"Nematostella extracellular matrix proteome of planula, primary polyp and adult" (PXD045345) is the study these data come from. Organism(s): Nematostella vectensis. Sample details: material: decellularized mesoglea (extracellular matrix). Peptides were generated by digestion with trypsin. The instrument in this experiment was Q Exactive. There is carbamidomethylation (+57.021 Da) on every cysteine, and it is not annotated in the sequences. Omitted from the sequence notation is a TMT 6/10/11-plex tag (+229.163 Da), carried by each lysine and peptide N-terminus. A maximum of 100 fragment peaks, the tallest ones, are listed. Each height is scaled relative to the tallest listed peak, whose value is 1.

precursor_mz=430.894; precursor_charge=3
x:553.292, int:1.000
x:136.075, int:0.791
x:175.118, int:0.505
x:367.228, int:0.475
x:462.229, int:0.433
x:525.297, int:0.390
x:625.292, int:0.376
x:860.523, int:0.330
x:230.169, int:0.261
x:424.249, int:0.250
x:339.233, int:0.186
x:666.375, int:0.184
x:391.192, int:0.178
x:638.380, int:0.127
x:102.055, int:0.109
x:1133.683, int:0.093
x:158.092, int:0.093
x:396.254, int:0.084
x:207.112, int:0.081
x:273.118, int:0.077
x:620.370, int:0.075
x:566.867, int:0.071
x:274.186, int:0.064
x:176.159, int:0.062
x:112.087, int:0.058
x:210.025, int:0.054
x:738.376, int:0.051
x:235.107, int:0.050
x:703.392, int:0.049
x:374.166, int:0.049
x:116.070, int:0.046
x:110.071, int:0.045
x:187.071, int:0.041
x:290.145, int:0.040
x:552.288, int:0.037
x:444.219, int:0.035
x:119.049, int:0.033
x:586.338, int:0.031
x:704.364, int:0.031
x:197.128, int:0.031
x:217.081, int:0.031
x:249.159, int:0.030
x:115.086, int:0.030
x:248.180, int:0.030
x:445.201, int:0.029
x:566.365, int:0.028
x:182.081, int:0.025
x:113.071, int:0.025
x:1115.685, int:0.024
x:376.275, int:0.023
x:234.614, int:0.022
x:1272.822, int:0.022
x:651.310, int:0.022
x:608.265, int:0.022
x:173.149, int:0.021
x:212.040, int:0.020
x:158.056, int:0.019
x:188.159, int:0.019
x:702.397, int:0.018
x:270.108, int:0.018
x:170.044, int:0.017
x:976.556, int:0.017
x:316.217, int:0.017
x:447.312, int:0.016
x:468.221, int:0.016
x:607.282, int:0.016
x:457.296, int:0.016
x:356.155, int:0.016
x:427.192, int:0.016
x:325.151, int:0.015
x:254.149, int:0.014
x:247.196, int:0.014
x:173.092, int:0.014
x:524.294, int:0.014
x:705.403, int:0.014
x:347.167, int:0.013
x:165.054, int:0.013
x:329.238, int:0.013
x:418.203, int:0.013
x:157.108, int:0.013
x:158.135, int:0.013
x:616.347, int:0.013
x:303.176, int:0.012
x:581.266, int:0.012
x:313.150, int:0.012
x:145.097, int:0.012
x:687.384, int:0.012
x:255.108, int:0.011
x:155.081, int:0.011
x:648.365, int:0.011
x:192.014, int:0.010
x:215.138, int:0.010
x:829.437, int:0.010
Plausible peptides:
- HGEIYATDR 0.99
PTMs: only the fixed ones
Molecular formula: C53[13C]4H88N15[15N]O18
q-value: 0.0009
Source protein: G-protein coupled receptors family 1 profile domain-containing protein (NEMVEDRAFT_v1g205757, A7S2G0)
Residues: 37-45
Species: Nematostella vectensis
Observed mass: 1289.660 Da
Order taken from the database: none
Fragment ions: 102.055 Imm-E, 110.071 Imm-H, 112.087 Imm-R-NH3, 136.075 Imm-Y, 145.097 AT-CO internal, 155.081 AT-H2O internal, 157.108 y1-H2O, 158.092 y1-NH3, 173.092 AT internal, 175.118 y1, 187.071 GE internal, 207.112 YA-CO internal, 217.081 TD internal, 230.169 tag ion, 235.107 YA internal, 273.118 y2-NH3, 290.145 y2, 313.150 y5 2+, 339.233 a1, 367.228 b1, 374.166 y3-NH3, 391.192 y3, 396.254 a2, 424.249 b2, 444.219 y4-H2O, 445.201 y4-NH3, 462.229 y4, 525.297 a3, 553.292 b3, 607.282 y5-H2O, 608.265 y5-NH3, 625.292 y5, 638.380 a4, 648.365 b4-H2O, 666.375 b4, 738.376 y6, 829.437 b5